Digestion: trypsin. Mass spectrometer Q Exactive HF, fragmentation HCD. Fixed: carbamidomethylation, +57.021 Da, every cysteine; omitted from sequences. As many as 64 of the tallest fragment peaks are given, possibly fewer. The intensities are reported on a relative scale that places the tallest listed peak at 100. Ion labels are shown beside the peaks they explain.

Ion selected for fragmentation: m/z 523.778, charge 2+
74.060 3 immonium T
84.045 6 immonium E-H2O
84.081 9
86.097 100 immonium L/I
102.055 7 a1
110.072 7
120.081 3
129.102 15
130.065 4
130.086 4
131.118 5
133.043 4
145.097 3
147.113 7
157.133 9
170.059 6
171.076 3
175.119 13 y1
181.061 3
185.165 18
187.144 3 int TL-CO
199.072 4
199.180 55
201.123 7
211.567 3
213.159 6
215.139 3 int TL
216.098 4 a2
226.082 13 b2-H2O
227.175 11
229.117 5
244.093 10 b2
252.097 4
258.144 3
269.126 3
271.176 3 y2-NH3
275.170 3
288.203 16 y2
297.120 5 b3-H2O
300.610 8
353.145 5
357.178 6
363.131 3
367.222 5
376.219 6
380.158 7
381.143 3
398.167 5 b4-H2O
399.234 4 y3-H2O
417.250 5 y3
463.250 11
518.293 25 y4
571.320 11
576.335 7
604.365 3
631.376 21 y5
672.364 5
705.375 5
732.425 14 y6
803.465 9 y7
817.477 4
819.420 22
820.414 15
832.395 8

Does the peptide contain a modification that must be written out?
Negative.

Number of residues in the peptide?
9 amino acid residues.

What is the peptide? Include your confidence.
ENATLTELR
Confidence: 0.99
Likely interfering peptide: LINELSTQK, 2+, precursor 523.30. Ions: 147.113 [y1], 227.175 [b2], 275.170 [y2], 376.219 [y3], 463.250 [y4], 576.335 [y5], 705.375 [y6], 819.420 [y7]